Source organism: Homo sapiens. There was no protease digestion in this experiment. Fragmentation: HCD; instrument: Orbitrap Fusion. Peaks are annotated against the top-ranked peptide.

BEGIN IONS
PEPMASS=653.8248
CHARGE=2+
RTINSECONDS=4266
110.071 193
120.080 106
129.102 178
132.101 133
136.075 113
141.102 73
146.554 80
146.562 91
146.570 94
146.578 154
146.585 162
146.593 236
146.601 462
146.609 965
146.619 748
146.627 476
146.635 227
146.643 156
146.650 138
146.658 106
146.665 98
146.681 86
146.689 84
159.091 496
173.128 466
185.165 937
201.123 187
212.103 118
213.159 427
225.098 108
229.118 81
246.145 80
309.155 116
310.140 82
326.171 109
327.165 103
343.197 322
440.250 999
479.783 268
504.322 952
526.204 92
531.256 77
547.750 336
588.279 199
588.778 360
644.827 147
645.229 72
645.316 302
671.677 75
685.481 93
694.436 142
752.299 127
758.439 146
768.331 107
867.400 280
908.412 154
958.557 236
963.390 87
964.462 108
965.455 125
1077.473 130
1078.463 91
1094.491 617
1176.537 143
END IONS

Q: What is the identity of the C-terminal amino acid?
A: Leucine or isoleucine, L/I.

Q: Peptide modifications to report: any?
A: No reportable modification.

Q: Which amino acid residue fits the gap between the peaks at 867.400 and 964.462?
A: The interval measures 97.062 and matches proline (P), residue mass 97.053.

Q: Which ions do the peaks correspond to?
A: y1 132.101, y2 246.145, y3 343.197, y4 440.250, y8 908.412, y9 1094.491, y9(2+) 547.750, b2 213.159, b7 867.400, b8 964.462, b9(2+) 531.256, b10(2+) 588.279, y2-NH3 229.118, y3-NH3 326.171, y9-NH3 1077.473, a2 185.165, p-H2O(2+) 644.827, p-NH3(2+) 645.316, internal PN 212.103, internal SH 225.098, internal PPN 309.155, internal WDSH 526.204, imm H 110.071, imm W 159.091

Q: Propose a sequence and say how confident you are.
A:
- VLWDSHEPPNL [very high, 99%]

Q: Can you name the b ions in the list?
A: b2, b7, b8, b9 and b10.

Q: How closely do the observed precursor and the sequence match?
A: The deviation from the calculated m/z of 653.8250 is -0.2 ppm.

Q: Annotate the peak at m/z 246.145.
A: m/z 246.145 is y2: the last 2 residues (NL), charge 1+.

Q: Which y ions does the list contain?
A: y1, y2, y3, y4, y8 and y9.